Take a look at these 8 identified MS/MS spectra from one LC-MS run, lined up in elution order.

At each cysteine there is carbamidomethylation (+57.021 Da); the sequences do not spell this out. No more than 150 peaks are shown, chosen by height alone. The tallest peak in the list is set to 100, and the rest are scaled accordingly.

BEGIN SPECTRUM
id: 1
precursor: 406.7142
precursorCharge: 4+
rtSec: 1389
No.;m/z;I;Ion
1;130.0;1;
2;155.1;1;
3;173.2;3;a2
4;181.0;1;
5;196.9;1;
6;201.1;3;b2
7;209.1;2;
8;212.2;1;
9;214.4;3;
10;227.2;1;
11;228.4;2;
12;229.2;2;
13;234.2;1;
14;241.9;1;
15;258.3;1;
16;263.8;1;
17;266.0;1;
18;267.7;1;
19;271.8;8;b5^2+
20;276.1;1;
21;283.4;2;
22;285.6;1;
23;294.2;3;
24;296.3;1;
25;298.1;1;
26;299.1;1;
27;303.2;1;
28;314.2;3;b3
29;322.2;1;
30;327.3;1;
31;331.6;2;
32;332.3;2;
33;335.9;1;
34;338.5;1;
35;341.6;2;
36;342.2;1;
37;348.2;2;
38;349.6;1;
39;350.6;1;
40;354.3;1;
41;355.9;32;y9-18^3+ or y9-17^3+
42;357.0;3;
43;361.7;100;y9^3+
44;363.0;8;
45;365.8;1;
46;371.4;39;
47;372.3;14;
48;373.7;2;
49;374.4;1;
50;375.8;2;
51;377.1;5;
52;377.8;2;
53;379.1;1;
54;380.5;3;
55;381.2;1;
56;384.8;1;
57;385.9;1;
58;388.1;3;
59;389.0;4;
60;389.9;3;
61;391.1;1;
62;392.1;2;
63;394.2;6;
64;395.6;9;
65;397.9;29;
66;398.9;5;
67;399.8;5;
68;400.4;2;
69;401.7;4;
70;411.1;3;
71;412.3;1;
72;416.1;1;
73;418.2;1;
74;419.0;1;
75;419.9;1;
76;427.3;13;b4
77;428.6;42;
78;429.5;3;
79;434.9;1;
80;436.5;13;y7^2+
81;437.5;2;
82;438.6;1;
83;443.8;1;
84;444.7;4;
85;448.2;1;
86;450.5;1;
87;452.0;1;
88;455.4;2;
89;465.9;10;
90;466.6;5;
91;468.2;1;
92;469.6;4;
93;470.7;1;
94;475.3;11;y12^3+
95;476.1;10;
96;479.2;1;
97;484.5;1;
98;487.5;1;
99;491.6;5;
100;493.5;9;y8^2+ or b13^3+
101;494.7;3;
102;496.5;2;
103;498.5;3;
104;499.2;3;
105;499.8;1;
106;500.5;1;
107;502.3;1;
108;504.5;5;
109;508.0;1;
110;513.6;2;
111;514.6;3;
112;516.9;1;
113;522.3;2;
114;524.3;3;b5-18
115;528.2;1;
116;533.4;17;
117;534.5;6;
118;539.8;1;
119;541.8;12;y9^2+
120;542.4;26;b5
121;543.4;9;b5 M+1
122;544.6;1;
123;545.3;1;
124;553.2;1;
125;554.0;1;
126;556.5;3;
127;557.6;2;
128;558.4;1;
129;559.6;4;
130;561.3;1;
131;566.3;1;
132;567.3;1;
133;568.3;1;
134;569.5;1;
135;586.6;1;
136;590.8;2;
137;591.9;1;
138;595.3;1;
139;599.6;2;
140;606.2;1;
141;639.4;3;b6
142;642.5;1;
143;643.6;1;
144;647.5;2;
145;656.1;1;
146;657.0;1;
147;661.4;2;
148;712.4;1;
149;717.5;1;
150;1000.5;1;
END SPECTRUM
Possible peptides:
  ISLLDPNETNHDKK	high, 99%
Monoisotopic mass: 1622.8264 Da | Backbone bonds with an ion: 6 of 13 | Measured neutral mass: 1622.828 Da

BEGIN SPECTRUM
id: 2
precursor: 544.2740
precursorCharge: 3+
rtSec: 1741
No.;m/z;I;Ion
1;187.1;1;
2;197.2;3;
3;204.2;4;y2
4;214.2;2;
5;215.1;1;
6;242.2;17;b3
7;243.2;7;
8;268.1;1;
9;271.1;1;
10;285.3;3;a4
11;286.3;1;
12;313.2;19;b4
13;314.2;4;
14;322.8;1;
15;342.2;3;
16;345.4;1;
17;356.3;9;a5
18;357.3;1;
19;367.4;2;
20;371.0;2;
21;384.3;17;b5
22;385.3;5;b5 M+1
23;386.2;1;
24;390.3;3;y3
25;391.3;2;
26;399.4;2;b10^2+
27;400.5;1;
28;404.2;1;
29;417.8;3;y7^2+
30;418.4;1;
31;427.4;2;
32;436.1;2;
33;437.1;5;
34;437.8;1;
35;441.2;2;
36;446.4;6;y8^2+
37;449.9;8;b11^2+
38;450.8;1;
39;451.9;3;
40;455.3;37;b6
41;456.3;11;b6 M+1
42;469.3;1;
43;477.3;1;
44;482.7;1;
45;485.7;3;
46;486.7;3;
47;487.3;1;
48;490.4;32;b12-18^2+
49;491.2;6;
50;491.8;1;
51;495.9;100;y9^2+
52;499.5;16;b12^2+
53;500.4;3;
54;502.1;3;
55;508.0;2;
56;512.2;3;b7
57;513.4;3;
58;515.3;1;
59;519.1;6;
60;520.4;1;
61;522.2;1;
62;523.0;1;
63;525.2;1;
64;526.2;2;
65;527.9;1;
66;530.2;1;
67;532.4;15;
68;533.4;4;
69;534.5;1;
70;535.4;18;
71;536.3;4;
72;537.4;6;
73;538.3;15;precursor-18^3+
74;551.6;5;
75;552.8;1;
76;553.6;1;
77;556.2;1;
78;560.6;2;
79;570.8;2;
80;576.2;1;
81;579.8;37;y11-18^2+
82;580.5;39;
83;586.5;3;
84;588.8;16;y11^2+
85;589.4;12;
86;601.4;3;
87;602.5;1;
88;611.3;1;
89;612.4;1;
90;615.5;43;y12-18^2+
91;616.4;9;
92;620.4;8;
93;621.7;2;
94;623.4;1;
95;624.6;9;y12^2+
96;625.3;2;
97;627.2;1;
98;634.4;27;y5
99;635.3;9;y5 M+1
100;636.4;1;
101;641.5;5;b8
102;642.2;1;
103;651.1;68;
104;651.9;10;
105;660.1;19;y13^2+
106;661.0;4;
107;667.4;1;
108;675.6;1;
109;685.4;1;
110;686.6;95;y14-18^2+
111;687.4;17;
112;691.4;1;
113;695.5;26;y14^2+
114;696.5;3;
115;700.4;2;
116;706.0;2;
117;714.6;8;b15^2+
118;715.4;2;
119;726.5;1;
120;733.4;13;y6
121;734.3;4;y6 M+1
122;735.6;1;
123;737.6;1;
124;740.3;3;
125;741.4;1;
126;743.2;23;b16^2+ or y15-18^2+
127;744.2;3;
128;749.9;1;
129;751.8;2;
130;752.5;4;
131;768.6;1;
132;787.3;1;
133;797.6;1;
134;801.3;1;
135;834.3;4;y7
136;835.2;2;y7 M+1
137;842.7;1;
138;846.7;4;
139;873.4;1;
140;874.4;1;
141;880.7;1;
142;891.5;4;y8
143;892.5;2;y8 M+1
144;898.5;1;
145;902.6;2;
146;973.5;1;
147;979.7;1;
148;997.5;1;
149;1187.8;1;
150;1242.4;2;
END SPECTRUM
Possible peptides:
  GAIAAAGEVGTVDEWGK	high, 99%
Monoisotopic mass: 1629.7999 Da | Backbone bonds with an ion: 12 of 16 | Measured neutral mass: 1629.800 Da

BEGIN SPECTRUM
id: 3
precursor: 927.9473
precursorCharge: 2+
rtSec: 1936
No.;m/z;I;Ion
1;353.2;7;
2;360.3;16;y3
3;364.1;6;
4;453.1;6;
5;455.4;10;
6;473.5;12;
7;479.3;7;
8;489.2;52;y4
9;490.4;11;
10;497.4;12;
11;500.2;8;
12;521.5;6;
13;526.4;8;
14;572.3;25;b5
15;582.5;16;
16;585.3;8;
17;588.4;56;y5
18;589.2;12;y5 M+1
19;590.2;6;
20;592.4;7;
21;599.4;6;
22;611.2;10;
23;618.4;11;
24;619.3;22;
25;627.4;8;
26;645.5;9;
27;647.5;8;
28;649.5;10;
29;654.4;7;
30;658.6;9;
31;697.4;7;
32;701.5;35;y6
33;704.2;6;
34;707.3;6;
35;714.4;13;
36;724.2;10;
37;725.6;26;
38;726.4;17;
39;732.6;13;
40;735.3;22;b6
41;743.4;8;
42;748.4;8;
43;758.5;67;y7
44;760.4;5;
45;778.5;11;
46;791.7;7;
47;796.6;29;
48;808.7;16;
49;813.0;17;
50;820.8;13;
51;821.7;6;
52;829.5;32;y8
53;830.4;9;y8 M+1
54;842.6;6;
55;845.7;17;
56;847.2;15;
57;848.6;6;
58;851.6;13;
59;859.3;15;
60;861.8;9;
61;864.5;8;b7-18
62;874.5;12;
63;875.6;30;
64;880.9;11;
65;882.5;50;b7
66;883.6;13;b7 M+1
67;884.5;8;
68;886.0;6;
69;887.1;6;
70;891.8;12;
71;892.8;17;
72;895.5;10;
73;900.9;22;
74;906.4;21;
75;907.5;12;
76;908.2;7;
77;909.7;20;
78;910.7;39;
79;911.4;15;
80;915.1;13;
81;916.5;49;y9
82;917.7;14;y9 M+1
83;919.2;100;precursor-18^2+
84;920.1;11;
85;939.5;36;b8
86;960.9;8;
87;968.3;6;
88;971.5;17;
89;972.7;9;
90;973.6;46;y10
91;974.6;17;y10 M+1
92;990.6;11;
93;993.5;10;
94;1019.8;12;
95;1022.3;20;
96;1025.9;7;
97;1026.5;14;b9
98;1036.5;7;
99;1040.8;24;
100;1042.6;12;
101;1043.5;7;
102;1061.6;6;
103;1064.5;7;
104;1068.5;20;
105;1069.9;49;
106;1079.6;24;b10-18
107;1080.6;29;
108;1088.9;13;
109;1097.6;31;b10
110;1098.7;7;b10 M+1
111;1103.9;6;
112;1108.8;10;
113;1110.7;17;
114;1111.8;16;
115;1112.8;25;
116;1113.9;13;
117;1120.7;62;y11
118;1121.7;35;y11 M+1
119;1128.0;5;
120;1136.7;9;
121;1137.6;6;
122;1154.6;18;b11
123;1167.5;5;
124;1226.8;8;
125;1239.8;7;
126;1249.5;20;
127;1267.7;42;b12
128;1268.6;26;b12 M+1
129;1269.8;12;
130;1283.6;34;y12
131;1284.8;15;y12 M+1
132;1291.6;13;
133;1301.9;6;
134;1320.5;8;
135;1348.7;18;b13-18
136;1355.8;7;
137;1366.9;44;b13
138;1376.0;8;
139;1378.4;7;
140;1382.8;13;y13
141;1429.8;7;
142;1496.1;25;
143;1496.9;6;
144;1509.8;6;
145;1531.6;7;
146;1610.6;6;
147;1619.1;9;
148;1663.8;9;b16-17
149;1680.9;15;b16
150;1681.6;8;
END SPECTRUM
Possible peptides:
  DVEEVYFGSAGIVENAR	high, 99%
Monoisotopic mass: 1853.8796 Da | Backbone bonds with an ion: 12 of 16 | Measured neutral mass: 1853.880 Da

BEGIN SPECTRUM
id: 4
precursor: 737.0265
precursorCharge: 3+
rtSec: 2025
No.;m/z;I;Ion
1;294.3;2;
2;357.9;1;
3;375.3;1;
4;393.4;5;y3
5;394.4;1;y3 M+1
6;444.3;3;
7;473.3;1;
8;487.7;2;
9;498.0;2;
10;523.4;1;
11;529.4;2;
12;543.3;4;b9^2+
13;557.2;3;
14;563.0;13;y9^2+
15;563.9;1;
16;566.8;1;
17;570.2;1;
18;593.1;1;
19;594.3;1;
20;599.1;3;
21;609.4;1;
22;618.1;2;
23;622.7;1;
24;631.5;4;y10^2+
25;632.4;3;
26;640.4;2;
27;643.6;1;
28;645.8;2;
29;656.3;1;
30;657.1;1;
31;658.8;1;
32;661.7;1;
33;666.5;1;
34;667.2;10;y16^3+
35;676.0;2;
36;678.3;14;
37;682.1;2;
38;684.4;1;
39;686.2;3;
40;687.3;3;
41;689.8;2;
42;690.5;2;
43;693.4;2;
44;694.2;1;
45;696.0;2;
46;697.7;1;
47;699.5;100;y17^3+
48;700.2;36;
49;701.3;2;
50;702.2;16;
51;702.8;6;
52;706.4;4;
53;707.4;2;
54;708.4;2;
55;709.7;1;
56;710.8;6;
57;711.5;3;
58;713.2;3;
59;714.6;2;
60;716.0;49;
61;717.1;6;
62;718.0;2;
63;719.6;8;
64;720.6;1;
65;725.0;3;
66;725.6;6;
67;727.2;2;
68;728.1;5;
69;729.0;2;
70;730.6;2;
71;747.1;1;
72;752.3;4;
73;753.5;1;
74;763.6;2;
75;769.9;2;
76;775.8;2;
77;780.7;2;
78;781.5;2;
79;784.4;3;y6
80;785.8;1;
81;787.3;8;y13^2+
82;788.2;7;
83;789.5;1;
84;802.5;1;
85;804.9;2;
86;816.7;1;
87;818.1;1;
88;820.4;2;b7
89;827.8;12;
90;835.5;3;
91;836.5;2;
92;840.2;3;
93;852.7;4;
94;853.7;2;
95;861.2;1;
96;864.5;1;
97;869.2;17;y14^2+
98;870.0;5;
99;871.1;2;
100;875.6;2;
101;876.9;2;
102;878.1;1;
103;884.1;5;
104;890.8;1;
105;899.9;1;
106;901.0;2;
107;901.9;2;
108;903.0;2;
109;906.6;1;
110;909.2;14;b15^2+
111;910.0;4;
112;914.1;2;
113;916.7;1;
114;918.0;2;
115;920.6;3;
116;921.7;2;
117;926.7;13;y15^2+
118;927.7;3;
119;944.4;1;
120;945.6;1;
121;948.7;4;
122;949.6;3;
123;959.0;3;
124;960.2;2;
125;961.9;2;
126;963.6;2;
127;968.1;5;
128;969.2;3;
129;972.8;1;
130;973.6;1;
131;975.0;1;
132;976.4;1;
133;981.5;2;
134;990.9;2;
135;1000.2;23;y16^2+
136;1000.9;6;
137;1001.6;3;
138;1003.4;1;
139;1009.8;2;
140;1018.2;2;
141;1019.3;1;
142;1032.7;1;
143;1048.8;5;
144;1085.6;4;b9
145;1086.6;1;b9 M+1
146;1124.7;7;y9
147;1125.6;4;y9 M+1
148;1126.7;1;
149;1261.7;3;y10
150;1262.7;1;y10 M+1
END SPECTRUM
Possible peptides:
  LPM(+15.99)DYALQHPQDYLDVFK	high, 99%
Monoisotopic mass: 2208.0561 Da | Backbone bonds with an ion: 10 of 17 | Measured neutral mass: 2208.058 Da

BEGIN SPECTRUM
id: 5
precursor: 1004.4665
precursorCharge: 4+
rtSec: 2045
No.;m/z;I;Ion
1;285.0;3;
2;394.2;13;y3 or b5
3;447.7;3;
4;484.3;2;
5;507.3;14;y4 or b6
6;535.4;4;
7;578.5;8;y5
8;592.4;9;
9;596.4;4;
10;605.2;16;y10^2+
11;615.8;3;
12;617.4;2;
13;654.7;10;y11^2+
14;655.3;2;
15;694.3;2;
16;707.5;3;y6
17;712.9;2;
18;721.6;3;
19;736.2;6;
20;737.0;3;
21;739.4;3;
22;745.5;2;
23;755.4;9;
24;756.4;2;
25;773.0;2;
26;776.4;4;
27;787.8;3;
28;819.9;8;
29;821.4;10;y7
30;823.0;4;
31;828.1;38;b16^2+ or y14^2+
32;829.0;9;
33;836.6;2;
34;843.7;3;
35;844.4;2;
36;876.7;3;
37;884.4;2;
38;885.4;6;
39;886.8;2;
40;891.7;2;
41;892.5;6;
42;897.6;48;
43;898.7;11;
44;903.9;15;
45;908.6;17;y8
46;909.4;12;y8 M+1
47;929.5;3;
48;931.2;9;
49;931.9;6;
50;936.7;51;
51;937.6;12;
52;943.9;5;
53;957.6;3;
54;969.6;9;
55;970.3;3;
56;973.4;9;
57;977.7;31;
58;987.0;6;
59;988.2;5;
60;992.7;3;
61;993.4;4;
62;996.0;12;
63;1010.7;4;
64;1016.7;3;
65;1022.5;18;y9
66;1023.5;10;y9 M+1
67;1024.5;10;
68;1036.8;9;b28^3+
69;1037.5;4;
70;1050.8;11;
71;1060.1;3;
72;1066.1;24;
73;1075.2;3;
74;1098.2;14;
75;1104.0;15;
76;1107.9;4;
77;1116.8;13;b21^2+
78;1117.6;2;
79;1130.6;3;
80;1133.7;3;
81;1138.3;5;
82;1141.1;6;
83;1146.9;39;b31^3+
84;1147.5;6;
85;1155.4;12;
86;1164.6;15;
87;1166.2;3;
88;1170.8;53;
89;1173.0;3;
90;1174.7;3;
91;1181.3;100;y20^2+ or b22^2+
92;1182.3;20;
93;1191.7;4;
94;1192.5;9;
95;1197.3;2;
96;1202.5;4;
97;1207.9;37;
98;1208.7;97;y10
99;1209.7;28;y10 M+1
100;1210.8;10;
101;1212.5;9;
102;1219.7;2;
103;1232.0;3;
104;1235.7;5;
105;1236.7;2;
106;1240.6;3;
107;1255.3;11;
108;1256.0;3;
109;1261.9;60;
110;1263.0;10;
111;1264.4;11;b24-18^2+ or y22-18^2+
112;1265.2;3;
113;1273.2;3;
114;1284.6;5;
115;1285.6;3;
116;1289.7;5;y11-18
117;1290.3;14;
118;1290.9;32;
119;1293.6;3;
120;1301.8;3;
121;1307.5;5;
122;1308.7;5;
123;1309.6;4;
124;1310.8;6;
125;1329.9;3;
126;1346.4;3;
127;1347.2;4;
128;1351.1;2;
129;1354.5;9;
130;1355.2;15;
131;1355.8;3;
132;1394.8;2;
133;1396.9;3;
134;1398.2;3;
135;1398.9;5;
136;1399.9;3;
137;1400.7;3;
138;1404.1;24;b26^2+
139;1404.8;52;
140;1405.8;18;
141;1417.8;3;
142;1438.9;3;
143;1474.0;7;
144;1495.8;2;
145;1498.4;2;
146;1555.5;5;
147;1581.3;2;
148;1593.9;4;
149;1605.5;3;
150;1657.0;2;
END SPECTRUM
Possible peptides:
  AHGAGLTAEEFEEQIAHPETLEPSYVWNSNEALCSK	high, 99%
Monoisotopic mass: 4013.8378 Da | Backbone bonds with an ion: 8 of 35 | Measured neutral mass: 4013.837 Da

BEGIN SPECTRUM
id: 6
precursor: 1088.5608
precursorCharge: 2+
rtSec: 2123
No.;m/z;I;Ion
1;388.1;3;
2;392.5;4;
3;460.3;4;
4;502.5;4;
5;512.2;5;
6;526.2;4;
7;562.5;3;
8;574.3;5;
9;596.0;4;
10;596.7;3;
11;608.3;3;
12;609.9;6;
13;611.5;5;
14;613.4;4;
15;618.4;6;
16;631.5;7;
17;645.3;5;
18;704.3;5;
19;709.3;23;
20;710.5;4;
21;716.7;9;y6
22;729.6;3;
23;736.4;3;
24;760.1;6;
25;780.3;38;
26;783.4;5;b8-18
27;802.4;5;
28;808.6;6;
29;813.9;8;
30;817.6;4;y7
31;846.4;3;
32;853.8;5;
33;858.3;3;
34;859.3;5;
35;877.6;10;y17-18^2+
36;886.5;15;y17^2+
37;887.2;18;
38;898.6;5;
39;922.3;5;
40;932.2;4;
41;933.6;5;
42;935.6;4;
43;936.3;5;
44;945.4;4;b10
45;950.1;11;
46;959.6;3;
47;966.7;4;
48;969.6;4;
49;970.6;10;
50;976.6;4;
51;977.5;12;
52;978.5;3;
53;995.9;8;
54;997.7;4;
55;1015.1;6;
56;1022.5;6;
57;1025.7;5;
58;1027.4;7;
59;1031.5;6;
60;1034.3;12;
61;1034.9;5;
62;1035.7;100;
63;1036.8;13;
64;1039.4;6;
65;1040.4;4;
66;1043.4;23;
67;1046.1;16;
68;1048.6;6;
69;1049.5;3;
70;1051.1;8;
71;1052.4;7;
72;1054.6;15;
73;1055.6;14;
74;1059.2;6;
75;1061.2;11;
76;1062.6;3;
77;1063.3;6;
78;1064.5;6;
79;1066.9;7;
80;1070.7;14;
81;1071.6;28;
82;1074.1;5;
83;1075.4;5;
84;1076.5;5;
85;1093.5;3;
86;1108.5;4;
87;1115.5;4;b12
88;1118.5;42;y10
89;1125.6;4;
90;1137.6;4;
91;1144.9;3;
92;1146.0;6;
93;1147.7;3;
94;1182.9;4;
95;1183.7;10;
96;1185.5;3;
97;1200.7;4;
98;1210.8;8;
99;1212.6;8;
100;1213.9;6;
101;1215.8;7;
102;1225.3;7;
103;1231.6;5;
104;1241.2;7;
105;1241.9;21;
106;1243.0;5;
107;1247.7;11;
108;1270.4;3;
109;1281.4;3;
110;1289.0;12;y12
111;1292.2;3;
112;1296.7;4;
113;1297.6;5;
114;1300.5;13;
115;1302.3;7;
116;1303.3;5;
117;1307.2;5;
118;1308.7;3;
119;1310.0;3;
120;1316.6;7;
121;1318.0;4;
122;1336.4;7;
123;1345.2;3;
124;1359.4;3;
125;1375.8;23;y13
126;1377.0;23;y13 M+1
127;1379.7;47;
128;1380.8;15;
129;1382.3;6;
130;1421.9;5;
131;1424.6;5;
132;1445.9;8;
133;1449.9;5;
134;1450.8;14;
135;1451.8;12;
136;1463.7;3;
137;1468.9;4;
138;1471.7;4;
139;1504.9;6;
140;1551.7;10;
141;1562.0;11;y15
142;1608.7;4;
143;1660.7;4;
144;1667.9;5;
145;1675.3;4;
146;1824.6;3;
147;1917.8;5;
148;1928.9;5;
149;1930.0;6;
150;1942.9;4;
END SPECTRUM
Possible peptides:
  FGEAPISVSGIGEDTVDLTIR	fairly high, 90%
Monoisotopic mass: 2175.1059 Da | Backbone bonds with an ion: 9 of 20 | Measured neutral mass: 2175.107 Da

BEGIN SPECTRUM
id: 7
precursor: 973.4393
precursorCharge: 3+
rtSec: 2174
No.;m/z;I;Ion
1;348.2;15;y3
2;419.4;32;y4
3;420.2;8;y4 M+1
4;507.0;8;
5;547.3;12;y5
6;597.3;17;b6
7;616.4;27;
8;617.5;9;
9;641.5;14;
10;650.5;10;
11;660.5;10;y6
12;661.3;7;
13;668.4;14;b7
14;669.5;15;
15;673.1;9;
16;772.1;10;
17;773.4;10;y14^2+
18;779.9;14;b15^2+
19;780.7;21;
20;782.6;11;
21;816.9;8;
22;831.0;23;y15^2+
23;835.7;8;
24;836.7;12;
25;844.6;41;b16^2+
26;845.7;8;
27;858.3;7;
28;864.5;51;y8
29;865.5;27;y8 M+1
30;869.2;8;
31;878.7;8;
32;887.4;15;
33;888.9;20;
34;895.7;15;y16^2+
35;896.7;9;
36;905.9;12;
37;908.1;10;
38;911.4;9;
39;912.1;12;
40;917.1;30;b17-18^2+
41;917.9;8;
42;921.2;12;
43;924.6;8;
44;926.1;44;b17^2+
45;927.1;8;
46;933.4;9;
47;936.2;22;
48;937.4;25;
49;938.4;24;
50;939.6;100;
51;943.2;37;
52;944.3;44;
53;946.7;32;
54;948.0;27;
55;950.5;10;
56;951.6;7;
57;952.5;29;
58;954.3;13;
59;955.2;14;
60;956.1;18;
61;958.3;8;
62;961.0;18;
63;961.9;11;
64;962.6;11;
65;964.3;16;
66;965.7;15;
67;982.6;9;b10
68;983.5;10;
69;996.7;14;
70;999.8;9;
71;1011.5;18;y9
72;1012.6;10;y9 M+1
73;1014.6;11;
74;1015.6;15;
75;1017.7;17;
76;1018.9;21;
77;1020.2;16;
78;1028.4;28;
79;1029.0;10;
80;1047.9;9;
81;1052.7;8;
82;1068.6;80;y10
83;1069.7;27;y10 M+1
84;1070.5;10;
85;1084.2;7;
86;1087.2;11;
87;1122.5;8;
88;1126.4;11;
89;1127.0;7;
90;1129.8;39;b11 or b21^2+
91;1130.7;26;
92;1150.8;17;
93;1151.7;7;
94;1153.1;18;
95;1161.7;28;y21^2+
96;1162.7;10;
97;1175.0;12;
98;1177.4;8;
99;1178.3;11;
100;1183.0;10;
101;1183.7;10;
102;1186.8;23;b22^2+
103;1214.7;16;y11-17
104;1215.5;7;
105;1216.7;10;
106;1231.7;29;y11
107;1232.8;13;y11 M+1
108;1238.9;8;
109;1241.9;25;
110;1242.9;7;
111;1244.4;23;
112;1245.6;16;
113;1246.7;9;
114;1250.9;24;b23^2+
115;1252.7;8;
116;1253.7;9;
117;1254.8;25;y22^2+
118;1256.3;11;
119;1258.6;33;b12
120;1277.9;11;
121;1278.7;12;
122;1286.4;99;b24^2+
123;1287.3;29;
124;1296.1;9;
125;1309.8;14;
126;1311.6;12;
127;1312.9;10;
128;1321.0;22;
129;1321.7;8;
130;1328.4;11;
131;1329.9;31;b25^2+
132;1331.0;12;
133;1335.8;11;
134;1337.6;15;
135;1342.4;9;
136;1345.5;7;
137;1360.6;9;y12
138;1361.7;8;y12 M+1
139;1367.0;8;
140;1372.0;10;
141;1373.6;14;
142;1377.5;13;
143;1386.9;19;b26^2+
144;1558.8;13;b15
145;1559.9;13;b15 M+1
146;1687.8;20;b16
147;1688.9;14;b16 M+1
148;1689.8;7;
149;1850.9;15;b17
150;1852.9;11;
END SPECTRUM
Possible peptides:
  GQGPAWANSLFEDNAEYGFGM(+15.99)LQASNK	high, 99%
Monoisotopic mass: 2917.2977 Da | Backbone bonds with an ion: 18 of 26 | Measured neutral mass: 2917.296 Da

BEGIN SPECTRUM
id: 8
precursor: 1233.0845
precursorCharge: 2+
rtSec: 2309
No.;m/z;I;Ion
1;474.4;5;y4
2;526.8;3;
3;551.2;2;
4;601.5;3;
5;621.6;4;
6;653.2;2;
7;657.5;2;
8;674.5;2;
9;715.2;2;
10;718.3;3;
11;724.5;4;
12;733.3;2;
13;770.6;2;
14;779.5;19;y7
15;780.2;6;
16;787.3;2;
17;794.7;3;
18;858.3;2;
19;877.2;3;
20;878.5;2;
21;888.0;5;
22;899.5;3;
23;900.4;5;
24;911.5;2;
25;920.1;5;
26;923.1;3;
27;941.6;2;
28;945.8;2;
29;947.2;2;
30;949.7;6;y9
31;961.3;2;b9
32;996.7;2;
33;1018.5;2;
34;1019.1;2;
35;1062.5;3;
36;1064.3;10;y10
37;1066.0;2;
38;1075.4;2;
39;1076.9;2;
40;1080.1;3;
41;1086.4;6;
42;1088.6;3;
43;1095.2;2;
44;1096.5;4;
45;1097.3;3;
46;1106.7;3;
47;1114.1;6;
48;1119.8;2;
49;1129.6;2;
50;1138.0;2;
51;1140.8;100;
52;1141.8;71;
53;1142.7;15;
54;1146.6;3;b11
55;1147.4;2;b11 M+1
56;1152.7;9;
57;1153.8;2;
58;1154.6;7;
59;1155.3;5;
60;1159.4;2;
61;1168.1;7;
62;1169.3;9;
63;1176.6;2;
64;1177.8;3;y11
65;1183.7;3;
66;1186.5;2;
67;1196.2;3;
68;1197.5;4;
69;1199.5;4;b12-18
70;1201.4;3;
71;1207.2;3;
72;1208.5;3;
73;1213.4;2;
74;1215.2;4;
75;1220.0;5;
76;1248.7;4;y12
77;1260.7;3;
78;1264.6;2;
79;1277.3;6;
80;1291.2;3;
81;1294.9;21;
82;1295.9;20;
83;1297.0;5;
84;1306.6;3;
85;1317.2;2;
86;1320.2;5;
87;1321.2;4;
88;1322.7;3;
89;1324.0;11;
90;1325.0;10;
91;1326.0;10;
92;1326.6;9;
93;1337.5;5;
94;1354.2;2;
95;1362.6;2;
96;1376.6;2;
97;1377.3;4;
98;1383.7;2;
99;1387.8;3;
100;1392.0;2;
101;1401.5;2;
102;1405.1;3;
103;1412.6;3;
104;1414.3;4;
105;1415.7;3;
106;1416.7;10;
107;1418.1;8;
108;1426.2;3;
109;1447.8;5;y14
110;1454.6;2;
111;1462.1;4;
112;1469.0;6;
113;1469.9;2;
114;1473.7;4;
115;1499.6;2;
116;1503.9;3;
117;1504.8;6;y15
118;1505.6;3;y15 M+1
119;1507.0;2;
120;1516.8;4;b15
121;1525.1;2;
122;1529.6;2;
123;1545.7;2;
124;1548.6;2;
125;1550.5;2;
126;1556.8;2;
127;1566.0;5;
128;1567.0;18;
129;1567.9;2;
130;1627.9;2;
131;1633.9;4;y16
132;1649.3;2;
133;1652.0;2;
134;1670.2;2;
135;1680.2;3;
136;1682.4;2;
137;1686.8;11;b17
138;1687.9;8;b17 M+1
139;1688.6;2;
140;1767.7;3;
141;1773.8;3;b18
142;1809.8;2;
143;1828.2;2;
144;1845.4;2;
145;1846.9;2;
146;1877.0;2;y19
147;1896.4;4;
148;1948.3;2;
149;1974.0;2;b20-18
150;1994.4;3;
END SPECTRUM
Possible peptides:
  LDISCDGAEGQAALDAVSAFADIR	fairly high, 90%
Monoisotopic mass: 2464.1540 Da | Backbone bonds with an ion: 12 of 23 | Measured neutral mass: 2464.154 Da

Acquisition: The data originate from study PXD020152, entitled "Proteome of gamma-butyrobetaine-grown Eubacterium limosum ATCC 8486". The sample was prepared from Eubacterium limosum. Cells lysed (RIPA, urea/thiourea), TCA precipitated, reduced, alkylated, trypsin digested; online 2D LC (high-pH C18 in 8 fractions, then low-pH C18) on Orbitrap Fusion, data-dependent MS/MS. The sample: strain: ATCC 8486; genome: CP019962.1; material: cells; treatment: gamma-butyrobetaine as growth substrate; dose: 50 mM; medium: defined anaerobic low salt medium. The proteins had been digested by trypsin. Data acquired on Orbitrap Fusion. The fragment scans are low resolution (about ±0.5 m/z).